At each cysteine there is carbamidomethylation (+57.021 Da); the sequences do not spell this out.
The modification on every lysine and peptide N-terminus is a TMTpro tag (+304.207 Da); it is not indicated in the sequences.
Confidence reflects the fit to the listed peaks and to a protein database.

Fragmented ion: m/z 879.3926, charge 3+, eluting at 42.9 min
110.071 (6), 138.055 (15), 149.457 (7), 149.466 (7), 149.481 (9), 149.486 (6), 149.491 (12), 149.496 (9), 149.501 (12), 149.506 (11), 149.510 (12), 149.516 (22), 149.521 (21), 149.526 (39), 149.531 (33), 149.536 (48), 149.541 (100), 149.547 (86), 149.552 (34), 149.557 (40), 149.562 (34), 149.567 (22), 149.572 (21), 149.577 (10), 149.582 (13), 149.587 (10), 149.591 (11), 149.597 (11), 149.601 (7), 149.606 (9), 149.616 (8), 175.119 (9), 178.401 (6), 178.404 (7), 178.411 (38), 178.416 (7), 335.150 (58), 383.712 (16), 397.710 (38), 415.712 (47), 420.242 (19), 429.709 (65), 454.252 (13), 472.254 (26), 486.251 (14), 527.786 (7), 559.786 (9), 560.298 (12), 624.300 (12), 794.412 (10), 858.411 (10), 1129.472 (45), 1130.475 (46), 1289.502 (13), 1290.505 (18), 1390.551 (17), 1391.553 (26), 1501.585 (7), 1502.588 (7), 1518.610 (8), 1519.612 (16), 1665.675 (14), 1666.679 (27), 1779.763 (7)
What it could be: {"DM(+15.99)GPHIFQTCPSANYFDCR": "99%"}
Modified residues: oxidation on M2
Share of listed intensity explained: 33%
Backbone bonds with an ion: 10 of 18
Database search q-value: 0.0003
From protein: Proteasome subunit alpha type-1 (PSMA1, P25786)
Measured neutral mass: 2635.156 Da
Order not fixed by the main ion series: M2-G3, P4-H5, P11-D17
Annotation:
ion	m/z
b5++	429.709
y2	335.150
y9 isotope	1130.475
y9	1129.472
y13 isotope	1666.679
y11 isotope	1391.553
b1	420.242
y10 isotope	1290.505
y11	1390.551
b6++	486.251
y13	1665.675
y10	1289.502
b3-CH4SO	560.298
b3	624.300
b5-CH4SO	794.412
b5	858.411
b7++	559.786
y1	175.119
y12	1518.610
y12-NH3 isotope	1502.588
y12-NH3	1501.585
imm. H	110.071

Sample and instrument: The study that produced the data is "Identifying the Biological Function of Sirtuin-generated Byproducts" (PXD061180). The sample analysed here came from Homo sapiens. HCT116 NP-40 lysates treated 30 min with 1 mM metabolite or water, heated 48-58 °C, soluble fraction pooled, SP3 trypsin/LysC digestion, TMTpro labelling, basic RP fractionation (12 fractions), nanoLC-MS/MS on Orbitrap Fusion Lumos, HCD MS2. Experimental condition: strain: HCT116; material: cell lysate; extract: soluble fraction after 48-58 °C heat gradient; multiplexed treatments: water control, O-acetyl-ADP-ribose, ADP-ribose, nicotinamide, NAD, AMP (1 mM each). The digesting enzyme was trypsin. The peptide ions were fragmented by HCD; the mass spectrometer was Orbitrap Fusion Lumos.